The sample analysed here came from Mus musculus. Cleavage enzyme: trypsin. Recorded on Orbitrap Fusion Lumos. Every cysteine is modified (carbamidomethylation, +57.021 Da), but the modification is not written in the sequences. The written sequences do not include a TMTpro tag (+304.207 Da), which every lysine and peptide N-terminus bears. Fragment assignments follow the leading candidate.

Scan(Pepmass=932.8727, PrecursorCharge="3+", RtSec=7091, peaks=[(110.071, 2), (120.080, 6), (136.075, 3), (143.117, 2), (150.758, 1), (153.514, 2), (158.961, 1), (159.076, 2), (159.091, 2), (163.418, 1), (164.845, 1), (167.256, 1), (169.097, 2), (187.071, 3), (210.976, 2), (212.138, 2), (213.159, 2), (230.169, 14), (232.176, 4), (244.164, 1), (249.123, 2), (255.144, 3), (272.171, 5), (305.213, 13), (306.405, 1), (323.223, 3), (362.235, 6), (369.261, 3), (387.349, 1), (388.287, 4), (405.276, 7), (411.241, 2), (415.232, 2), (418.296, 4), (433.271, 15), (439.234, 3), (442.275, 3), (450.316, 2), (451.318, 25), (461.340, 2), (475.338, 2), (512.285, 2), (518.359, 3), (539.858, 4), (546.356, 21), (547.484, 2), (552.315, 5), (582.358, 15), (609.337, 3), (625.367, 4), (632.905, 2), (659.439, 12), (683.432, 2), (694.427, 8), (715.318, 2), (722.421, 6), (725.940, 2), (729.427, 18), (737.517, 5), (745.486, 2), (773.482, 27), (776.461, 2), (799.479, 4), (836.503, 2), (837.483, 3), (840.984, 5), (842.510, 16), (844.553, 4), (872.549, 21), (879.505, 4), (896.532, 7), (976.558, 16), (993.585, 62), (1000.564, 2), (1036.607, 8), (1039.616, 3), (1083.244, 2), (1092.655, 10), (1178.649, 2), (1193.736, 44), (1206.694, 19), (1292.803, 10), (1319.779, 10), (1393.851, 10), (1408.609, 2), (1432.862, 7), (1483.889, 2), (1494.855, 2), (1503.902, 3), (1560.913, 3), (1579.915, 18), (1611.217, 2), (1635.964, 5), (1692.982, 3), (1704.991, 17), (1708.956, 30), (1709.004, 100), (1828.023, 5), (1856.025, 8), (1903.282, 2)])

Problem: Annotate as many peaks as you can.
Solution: [(451.318, "y_1"), (582.358, "y_2"), (729.427, "y_3"), (842.510, "y_4"), (737.517, "b_1"), (369.261, "b_1++"), (475.338, "b_3++"), (539.858, "b_4++"), (1193.736, "b_5"), (1292.803, "b_6"), (1393.851, "b_7"), (725.940, "b_8++"), (1579.915, "b_9"), (1708.956, "b_10"), (1856.025, "b_11"), (1432.862, "b_8-H2O"), (1828.023, "a_11"), (120.080, "immonium F"), (305.213, "intact tag")]

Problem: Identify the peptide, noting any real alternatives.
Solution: KVLEDVTGEEFVLFMK
Confidence: 99%
Likely interfering peptide: GALINVPPPFLGLPR (2+), giving y_2 272.171, b_2 433.271, y_4 442.275, b_3 546.356, b_4 659.439, b_5 773.482, y_7 799.479, b_6 872.549, y_8 896.532, y_9 993.585, y_10 1092.655, y_11 1206.694, y_12 1319.779, y_14 1503.902